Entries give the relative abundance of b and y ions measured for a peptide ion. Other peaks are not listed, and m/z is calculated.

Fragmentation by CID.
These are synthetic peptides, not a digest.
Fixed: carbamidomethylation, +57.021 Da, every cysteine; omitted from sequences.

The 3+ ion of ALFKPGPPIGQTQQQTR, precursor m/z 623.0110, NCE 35
185.1284 4 b2
230.6496 12 b4^2+
276.1666 21 y2
330.6748 4 y5^2+
332.1969 13 b3
356.2130 5 b7^2+
381.1987 8 y6^2+
404.2252 29 y3
445.2279 9 y7^2+
460.2918 15 b4
461.2815 13 b9^2+
473.7387 19 y8^2+
489.7922 20 b10^2+
530.2807 8 y9^2+
532.2838 24 y4
553.8215 13 b11^2+
557.3446 6 b5
578.8071 10 y10^2+
604.3453 21 b12^2+
627.3335 1 y11^2+
655.8442 5 y12^2+
660.3423 35 y5
668.3746 16 b13^2+
704.3706 100 y13^2+
711.4188 11 b7
732.4039 14 b14^2+
761.3900 25 y6
768.4181 27 y14^2+
796.4332 13 b15^2+
808.4716 3 b8
841.9523 98 y15^2+
846.9570 20 b16^2+
889.4486 5 y7
921.5557 24 b9
946.4701 22 y8
978.5771 8 b10
1059.5542 2 y9
1106.6357 4 b11
1156.6069 1 y10
1207.6833 5 b12
1335.7419 1 b13
1463.8005 1 b14

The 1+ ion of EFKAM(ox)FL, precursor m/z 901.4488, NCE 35
405.2133 9 b3
426.2057 7 y3
476.2504 29 b4
497.2428 9 y4
623.2858 60 b5
625.3378 58 y5
770.3542 100 b6
772.4062 39 y6

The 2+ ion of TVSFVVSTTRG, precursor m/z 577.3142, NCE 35
201.1234 7 b2
232.1404 2 y2
288.1554 5 b3
333.1881 6 y3
433.7402 2 y8^2+
434.2358 12 y4
435.2238 4 b4
477.2562 4 y9^2+
521.2678 45 y5
526.7904 2 y10^2+
534.2922 13 b5
539.7982 100 b10^2+
620.3362 35 y6
633.3607 10 b6
719.4046 15 y7
720.3926 8 b7
821.4404 3 b8
866.4730 9 y8
922.4880 2 b9
953.5051 39 y9

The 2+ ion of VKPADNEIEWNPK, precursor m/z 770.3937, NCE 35
228.1707 2 b2
244.1656 2 y2
358.2085 2 y3
511.2875 6 b5
544.2878 6 y4
648.8146 2 b11^2+
656.8120 100 y11^2+
673.3304 5 y5
720.8595 6 y12^2+
754.3730 1 b7
786.4145 3 y6
867.4570 2 b8
915.4570 1 y7
996.4996 5 b9
1029.5000 13 y8
1144.5270 4 y9
1182.5790 2 b10
1215.5641 2 y10
1296.6219 4 b11
1312.6168 43 y11

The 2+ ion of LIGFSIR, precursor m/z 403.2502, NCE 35
227.1754 32 b2
284.1969 2 b3
346.7081 2 y6^2+
375.2350 7 y3
431.2653 2 b4
522.3035 3 y4
579.3250 100 y5
692.4090 3 y6

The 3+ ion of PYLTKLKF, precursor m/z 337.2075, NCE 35
147.5943 3 y2^2+
166.0863 48 y1
204.1363 11 y3^2+
261.1234 34 b2
268.1837 10 y4^2+
294.1812 16 y2
302.1787 15 b5^2+
318.7076 13 y5^2+
358.7207 3 b6^2+
374.2074 23 b3
375.2496 39 y6^2+
407.2653 42 y3
422.7682 68 b7^2+
456.7813 100 y7^2+
475.2551 13 b4
535.3602 10 y4
603.3501 10 b5
636.4079 19 y5
716.4341 2 b6